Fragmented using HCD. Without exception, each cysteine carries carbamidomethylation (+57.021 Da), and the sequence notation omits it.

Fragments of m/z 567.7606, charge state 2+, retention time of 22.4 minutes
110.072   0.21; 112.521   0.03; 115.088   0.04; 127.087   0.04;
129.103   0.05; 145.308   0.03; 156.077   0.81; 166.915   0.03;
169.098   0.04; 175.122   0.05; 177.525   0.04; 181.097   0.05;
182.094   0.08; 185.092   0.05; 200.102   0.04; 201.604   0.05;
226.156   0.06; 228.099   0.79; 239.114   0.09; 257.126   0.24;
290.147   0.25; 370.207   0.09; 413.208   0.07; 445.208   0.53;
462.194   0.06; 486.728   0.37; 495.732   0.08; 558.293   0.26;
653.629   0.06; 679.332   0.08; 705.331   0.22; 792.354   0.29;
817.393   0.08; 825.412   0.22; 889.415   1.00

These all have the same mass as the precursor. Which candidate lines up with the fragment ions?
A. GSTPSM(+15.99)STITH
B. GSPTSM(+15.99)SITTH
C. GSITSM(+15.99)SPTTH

GSTPSM(+15.99)STITH (A).

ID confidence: very high
Annotated peaks: 110.072 = H immonium | 156.077 = y1 | 185.092 = int. PS | 228.099 = b3-H2O | 239.114 = y2-H2O | 257.126 = y2 | 370.207 = y3 | 413.208 = y8-CH4SO 2+ | 445.208 = y8 2+ | 486.728 = y9-H2O 2+ | 495.732 = y9 2+ | 558.293 = y5 | 705.331 = y6 | 792.354 = y7 | 825.412 = y8-CH4SO | 889.415 = y8